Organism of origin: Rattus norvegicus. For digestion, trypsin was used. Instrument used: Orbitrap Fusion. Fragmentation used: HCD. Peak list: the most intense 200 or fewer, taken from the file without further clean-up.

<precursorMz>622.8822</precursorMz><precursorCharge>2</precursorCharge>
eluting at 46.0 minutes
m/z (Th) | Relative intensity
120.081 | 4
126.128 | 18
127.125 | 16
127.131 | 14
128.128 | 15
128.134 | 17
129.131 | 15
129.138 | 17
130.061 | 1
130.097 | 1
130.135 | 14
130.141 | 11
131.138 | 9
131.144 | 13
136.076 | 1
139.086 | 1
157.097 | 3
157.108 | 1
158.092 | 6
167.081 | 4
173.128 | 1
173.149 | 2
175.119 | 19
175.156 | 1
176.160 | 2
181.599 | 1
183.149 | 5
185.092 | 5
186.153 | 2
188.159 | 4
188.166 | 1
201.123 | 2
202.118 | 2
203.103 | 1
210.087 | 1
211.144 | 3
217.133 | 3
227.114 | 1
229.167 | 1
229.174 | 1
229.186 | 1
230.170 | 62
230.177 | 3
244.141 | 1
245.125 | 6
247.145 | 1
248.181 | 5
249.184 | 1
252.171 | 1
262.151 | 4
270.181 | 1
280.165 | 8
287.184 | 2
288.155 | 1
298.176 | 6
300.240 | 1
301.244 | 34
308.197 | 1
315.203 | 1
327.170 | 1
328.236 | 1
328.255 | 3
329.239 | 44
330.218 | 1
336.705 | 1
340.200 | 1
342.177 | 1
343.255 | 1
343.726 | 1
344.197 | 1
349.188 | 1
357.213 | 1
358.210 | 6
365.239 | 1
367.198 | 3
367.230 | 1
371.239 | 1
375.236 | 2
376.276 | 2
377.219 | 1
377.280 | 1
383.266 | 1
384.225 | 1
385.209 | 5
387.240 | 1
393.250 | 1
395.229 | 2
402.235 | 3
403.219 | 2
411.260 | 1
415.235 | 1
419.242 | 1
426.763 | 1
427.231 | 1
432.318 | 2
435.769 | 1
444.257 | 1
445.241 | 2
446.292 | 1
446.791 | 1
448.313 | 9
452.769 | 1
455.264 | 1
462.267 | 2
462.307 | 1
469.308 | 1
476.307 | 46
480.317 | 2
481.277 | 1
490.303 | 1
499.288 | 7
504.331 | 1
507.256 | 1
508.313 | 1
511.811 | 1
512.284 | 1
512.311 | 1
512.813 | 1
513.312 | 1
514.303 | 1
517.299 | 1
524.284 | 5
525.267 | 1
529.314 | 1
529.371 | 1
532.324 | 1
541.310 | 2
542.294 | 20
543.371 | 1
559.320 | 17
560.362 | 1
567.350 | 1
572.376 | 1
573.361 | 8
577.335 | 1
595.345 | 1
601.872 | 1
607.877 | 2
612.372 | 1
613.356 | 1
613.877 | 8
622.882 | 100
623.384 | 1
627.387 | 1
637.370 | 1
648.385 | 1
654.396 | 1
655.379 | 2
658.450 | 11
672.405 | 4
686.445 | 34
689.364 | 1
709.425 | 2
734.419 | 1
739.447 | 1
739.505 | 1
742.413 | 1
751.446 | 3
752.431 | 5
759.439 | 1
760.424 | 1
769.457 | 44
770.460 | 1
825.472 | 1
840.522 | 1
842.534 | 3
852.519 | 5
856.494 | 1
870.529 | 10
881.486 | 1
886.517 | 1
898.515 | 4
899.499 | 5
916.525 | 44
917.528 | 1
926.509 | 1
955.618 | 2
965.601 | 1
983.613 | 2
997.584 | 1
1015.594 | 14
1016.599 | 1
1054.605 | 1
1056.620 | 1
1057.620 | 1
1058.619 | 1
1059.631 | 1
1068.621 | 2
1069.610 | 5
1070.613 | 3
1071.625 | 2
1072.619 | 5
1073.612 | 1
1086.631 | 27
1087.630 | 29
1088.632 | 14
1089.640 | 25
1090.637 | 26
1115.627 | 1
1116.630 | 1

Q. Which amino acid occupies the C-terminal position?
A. Arginine (R)

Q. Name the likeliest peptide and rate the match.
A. (tmt)-VFPLPSLSR
Chance of being right: 99%

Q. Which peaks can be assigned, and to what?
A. 120.081 -> imm(F); 126.128 -> reporter; 127.125 -> reporter; 127.131 -> reporter; 128.128 -> reporter; 128.134 -> reporter; 129.131 -> reporter; 129.138 -> reporter; 130.135 -> reporter; 130.141 -> reporter; 131.138 -> reporter; 131.144 -> reporter; 157.097 -> internal-PS-CO; 157.108 -> y1-H2O; 158.092 -> y1-NH3; 167.081 -> internal-PS-H2O; 173.128 -> internal-SL-CO; 175.119 -> y1; 183.149 -> internal-PL-CO; 185.092 -> internal-PS; 201.123 -> internal-SL; 211.144 -> internal-PL; 230.170 -> cleaved tag; 244.141 -> y2-H2O; 245.125 -> y2-NH3; 262.151 -> y2; 280.165 -> y5²⁺; 288.155 -> internal-SLS; 298.176 -> internal-LPS; 301.244 -> a1; 308.197 -> internal-PLP; 329.239 -> b1; 336.705 -> y6²⁺; 358.210 -> y3-NH3; 375.236 -> y3; 385.209 -> internal-PSLS; 395.229 -> internal-PLPS; 411.260 -> internal-LPSL; 444.257 -> y4-H2O; 445.241 -> y4-NH3; 448.313 -> a2; 455.264 -> internal-FPLP; 462.267 -> y4; 476.307 -> b2; 508.313 -> internal-PLPSL; 541.310 -> y5-H2O; 542.294 -> y5-NH3; 559.320 -> y5; 573.361 -> b3; 595.345 -> internal-PLPSLS; 613.877 -> precursor-H2O²⁺; 622.882 -> precursor²⁺; 623.384 -> precursor²⁺ isotope; 654.396 -> y6-H2O; 655.379 -> y6-NH3; 658.450 -> a4; 672.405 -> y6; 686.445 -> b4; 751.446 -> y7-H2O; 752.431 -> y7-NH3; 769.457 -> y7; 770.460 -> y7 isotope; 842.534 -> a6; 852.519 -> b6-H2O; 870.529 -> b6; 898.515 -> y8-H2O; 899.499 -> y8-NH3; 916.525 -> y8; 917.528 -> y8 isotope; 955.618 -> a7; 965.601 -> b7-H2O; 983.613 -> b7

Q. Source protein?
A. NADH dehydrogenase [ubiquinone] 1 alpha subcomplex subunit 13 (Yjefn3, A0ABK0LD16), residues 179 to 187.

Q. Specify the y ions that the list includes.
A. y1, y2, y3, y4, y5, y6, y7 and y8.

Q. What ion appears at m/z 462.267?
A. Identity of m/z 462.267: y4 - the last 4 residues (SLSR), charge 1+.